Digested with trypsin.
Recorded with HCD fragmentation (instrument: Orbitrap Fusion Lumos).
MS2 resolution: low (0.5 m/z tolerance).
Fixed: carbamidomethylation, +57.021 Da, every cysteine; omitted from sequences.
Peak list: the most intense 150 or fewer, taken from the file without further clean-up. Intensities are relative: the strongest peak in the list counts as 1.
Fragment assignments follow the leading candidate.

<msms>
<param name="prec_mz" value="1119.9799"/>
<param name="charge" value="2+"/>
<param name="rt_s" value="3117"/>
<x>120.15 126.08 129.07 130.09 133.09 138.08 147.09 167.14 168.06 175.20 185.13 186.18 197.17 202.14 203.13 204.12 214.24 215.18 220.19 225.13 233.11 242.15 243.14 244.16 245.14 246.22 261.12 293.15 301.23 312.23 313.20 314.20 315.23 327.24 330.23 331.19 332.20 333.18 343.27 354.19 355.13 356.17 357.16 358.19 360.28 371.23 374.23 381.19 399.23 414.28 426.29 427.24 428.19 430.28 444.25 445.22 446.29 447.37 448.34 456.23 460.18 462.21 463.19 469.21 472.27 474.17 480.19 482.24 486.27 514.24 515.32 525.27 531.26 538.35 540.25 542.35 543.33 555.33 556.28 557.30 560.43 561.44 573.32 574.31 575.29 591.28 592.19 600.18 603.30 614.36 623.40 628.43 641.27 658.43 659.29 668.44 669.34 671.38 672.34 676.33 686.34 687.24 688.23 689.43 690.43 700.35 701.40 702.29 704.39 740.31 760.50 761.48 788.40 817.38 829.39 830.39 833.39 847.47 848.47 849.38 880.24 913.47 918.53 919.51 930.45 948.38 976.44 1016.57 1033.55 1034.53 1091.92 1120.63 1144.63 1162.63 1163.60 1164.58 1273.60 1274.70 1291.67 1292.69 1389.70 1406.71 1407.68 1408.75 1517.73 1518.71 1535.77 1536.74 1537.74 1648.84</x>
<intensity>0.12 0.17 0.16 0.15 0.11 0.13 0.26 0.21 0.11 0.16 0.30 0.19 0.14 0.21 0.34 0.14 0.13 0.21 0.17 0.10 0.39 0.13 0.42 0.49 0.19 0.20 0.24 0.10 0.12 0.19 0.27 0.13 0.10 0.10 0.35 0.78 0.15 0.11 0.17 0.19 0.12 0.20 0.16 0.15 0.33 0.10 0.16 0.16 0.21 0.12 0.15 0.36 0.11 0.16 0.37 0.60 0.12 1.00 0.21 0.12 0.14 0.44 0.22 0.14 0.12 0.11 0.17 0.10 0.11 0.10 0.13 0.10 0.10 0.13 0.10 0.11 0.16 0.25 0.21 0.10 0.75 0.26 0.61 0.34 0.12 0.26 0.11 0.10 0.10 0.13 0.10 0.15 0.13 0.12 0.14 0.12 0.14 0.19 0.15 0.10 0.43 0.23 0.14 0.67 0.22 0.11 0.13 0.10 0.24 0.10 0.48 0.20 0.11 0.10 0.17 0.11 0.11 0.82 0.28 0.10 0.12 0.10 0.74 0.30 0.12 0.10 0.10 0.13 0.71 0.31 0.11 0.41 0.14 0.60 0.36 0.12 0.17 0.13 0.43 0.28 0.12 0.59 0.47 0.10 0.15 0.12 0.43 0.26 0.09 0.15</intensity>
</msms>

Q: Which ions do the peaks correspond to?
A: 147.09 [y1 +K], 246.22 [y2 +V], 360.28 [y3 +N], 447.37 [y4 +S], 560.43 [y5 +L], 689.43 [y6 +E], 760.50 [y7 +A], 847.47 [y8 +S], 918.53 [y9 +A], 1033.55 [y10 +D], 1162.63 [y11 +E], 1291.67 [y12 +E], 1406.71 [y13 +D], 1535.77 [y14 +E], 1648.84 [y15 +L], 261.12 [b2 +EM], 463.19 [b4 +SD], 591.28 [b5 +Q], 704.39 [b6 +L], 833.39 [b7 +E], 948.38 [b8 +D], 343.27 [y3-NH3], 430.28 [y4-NH3], 542.35 [y5-H2O], 543.33 [y5-NH3], 1016.57 [y10-NH3], 1144.63 [y11-H2O], 1389.70 [y13-NH3], 1517.73 [y14-H2O], 243.14 [b2-H2O], 330.23 [b3-H2O], 445.22 [b4-H2O], 686.34 [b6-H2O], 930.45 [b8-H2O], 233.11 [a2], 676.33 [a6], 446.29 [b4-H2O isotope], 448.34 [y4 isotope], 561.44 [y5 isotope], 592.19 [b5 isotope], 690.43 [y6 isotope], 761.48 [y7 isotope], 848.47 [y8 isotope], 919.51 [y9 isotope], 1034.53 [y10 isotope], 1163.60 [y11 isotope], 1292.69 [y12 isotope], 1407.68 [y13 isotope], 1536.74 [y14 isotope]

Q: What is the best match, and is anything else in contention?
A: EMSDQLEDEEDASAELSNVK - 99%

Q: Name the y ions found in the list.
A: y1, y2, y3, y4, y5, y6, y7, y8, y9, y10, y11, y12, y13, y14 and y15.

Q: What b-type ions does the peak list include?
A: b2, b4, b5, b6, b7 and b8.